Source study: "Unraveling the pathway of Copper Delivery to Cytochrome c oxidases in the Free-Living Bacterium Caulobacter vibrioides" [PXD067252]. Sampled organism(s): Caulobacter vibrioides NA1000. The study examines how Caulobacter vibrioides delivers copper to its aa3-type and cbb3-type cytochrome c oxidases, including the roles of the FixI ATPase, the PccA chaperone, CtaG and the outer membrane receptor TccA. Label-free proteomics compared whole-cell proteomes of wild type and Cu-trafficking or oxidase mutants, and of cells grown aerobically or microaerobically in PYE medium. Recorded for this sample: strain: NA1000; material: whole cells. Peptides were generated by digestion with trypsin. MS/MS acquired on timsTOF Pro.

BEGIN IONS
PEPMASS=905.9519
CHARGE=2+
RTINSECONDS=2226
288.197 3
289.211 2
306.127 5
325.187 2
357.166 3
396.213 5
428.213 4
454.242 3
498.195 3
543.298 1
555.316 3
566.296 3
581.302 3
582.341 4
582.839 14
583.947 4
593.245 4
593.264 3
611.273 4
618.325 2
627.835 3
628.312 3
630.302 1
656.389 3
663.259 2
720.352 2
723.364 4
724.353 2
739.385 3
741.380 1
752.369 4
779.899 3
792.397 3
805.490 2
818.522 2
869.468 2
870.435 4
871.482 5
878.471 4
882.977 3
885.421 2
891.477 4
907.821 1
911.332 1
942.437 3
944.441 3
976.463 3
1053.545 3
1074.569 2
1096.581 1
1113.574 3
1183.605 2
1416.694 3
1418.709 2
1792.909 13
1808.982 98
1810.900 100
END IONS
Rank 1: IDQAEALKGFDLDGYR
Confidence: highly likely, 90%
PTMs: none; Theoretical neutral mass: 1809.8897 Da; Error: -0.3 ppm; Intensity explained: 35%; Bond coverage: 7 of 15; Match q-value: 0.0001; Species: Caulobacter vibrioides; Order taken from the database: I1-A4, F10-D13, G14-R16
Fragment annotation: precursor+ = 1810.900; b4+ = 428.213; b6-NH3+ = 611.273; b7-H2O+ = 723.364; y8+ = 942.437; b13+ = 1416.694; y11++ = 627.835; b7-NH3+ = 724.353; y7+ = 885.421; b8+ = 869.468; y10+ = 1183.605; b7+ = 741.380